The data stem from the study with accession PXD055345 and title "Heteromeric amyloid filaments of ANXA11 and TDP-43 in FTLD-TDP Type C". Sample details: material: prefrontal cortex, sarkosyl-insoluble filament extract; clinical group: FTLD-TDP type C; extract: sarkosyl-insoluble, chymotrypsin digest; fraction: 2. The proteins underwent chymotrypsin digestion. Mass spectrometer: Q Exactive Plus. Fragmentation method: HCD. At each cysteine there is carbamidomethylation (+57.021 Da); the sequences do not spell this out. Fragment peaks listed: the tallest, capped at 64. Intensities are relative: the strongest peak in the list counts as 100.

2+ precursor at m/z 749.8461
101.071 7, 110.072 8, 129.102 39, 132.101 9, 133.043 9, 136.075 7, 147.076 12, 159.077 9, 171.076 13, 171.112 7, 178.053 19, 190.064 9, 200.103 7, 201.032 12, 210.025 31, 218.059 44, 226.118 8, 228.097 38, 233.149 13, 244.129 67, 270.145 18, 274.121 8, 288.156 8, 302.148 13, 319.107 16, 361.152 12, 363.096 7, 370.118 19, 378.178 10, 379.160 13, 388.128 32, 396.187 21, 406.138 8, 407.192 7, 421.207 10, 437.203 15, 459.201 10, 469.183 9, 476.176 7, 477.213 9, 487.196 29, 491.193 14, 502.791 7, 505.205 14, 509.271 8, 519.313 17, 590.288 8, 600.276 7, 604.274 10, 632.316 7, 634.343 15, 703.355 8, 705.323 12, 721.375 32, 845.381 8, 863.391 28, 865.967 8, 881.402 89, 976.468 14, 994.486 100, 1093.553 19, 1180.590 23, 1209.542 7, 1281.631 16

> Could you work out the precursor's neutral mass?
Taking the proton mass 1.00728 off the m/z and then multiplying by 2 gives 1497.678 Da.

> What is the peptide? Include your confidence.
1. GCTSVICSDKTGTL (confident)

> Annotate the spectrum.
mz,ion
132.101,y1
133.043,Imm-C(cam)
159.077,internal-TG
190.064,a2
218.059,b2
233.149,y2
244.129,internal-DK
270.145,internal-TSV-H2O
274.121,internal-IC
288.156,internal-TSV
319.107,b3
361.152,internal-ICS
363.096,internal-CSD
388.128,b4-H2O
406.138,b4
476.176,internal-ICSD
477.213,a5
487.196,b5-H2O
491.193,internal-CSDK
505.205,b5
519.313,y5
600.276,b6-H2O
632.316,y12-H2O²⁺
634.343,y6
703.355,y7-H2O
721.375,y7
863.391,y8-H2O
881.402,y8
976.468,y9-H2O
994.486,y9
1093.553,y10
1180.590,y11
1281.631,y12

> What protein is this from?
Sarcoplasmic/endoplasmic reticulum calcium ATPase 1 (ATP2A1, O14983), residues 343 to 356 (shared; other genes: 2).

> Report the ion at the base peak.
The ion observed at m/z 994.486 is y9. It represents the last 9 residues (ICSDKTGTL), charge 1+.